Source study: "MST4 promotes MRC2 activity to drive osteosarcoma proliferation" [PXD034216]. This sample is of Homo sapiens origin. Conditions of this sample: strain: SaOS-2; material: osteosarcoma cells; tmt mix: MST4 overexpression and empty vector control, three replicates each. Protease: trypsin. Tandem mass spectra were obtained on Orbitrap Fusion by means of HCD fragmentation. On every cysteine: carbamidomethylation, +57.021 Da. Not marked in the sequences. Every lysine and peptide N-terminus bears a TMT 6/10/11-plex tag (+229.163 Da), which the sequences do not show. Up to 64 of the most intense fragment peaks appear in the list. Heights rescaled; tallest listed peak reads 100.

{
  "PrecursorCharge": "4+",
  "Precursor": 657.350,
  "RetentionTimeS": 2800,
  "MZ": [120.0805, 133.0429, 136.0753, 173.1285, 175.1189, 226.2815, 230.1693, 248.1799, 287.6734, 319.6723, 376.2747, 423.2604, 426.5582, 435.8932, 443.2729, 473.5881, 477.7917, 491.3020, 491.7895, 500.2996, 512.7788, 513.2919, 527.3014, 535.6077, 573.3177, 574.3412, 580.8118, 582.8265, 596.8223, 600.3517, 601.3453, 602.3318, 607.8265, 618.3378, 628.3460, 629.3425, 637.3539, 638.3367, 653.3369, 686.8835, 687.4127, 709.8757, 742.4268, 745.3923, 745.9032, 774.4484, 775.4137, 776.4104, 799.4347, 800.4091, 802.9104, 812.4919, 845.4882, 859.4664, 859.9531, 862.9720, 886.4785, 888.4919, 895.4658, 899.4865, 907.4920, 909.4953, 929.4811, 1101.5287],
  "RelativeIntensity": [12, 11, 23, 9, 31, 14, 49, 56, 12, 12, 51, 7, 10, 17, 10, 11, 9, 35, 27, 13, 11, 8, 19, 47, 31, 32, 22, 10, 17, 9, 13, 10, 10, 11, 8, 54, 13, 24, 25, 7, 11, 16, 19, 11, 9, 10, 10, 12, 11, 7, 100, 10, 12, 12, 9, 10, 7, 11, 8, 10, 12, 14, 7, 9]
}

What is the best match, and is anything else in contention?
EKEHYCLADLASLM[+15.9949]DK - 99%

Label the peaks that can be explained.
- 802.9104: b9++
- 376.2747: y1
- 230.1693: whole tag
- 535.6077: b9+++
- 491.3020: y2
- 574.3412: y3-CH4SO
- 573.3177: b5++
- 491.7895: b4++
- 653.3369: b6++
- 638.3367: y3
- 136.0753: immonium Y
- 435.8932: b6+++
- 709.8757: b7++
- 909.4953: y6
- 287.6734: y3-CH4SO++
- 319.6723: y3++
- 845.4882: y6-CH4SO
- 133.0429: immonium C(cam)
- 745.3923: b8++
- 473.5881: b7+++
- 423.2604: b3++
- 929.4811: b12-H2O++